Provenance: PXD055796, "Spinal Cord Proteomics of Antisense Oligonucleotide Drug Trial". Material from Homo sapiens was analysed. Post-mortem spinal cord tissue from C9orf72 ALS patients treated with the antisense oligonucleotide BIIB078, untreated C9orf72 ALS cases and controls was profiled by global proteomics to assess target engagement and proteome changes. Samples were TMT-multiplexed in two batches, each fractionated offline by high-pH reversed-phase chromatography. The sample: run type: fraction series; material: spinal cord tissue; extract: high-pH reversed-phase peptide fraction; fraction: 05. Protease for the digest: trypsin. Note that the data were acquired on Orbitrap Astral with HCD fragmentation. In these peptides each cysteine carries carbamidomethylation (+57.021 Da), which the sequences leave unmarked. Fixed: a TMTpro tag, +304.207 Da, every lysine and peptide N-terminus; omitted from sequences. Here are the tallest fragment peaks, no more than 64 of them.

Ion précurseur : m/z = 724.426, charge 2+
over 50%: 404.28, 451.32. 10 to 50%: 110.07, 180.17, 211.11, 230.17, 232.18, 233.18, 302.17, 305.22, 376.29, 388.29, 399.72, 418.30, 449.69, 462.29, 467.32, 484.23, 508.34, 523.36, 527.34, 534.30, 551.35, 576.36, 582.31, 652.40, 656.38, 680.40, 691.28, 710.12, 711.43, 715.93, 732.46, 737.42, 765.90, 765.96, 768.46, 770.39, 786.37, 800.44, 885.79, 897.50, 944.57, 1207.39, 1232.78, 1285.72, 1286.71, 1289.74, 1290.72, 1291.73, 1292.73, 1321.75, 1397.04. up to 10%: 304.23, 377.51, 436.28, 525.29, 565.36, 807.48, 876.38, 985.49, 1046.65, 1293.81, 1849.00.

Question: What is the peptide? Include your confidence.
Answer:
#1 VFEGPYK [fairly confident]

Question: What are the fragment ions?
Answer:
y1: 451.32
y3: 711.43
y4: 768.46
y5: 897.50
b1: 404.28
b2: 551.35
b3: 680.40
b4: 737.42
a1: 376.29
a2: 523.36
a3: 652.40
whole tag: 305.22

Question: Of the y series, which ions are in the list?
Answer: y1, y3, y4 and y5.

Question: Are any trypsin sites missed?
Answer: No missed sites.